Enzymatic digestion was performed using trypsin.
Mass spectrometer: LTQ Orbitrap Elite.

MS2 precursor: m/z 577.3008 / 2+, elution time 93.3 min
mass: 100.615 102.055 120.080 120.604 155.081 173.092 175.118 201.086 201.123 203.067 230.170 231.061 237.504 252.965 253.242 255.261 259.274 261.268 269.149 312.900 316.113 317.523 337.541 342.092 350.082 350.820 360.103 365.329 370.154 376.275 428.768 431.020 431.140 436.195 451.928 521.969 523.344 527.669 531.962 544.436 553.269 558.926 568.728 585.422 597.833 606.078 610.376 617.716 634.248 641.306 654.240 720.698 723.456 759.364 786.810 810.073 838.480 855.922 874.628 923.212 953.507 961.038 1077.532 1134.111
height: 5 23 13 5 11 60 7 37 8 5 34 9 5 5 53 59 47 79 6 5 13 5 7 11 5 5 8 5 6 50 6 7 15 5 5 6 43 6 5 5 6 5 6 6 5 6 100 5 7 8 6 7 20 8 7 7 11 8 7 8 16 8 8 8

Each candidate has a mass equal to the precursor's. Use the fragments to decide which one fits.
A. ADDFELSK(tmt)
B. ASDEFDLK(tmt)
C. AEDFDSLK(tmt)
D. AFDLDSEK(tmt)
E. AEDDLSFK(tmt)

The answer is E.

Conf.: confident
Annotation: 102.055 immonium E, 120.080 immonium F, 173.092 a2, 201.086 b2, 230.170 tag ion, 316.113 b3, 342.092 int EDD-H2O, 360.103 int EDD, 376.275 y1, 431.140 b4, 523.344 y2, 610.376 y3, 723.456 y4, 838.480 y5, 953.507 y6